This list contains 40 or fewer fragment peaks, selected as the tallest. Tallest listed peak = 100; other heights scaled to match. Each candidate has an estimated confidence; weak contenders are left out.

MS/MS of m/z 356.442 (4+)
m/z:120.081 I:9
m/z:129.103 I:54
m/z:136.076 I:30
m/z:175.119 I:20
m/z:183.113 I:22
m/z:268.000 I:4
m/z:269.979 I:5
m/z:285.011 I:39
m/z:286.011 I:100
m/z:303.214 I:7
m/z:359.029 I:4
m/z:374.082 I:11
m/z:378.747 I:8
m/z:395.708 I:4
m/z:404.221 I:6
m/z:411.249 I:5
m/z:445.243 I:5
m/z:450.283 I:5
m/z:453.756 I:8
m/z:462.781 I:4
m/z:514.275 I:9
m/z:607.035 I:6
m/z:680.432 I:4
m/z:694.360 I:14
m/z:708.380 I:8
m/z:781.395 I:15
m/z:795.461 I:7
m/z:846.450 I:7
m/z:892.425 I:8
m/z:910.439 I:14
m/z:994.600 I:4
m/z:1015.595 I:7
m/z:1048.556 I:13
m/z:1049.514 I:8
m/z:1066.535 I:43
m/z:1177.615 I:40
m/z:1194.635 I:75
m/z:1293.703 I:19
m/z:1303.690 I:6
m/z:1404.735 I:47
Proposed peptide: EVKRESYARER
Match confidence: very high
Mods: none
Chemical formula: C59H99N21O20
Intensity explained: 42%
Backbone bonds with an ion: 7 of 10
Protein's organism: Homo sapiens
Measured neutral mass: 1421.739 Da
Order not shown by the fragments: Y7-E10
Matched peaks: {"immonium Y": 136.076, "y1": 175.119, "y4-NH3": 514.275, "y5": 694.360, "y6": 781.395, "y7-H2O": 892.425, "y7": 910.439, "y8-NH3": 1049.514, "y8": 1066.535, "y9-NH3": 1177.615, "y9": 1194.635, "y10": 1293.703}

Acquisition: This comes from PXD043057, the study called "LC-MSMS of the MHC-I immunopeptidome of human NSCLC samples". Sample: Homo sapiens. Experimental condition: material: lung tumor tissue; clinical group: non-small cell lung carcinoma; extract: MHC class I immunoprecipitation (W6/32), eluted peptides. Digestion protocol: none (no protease). Measured on orbitrap.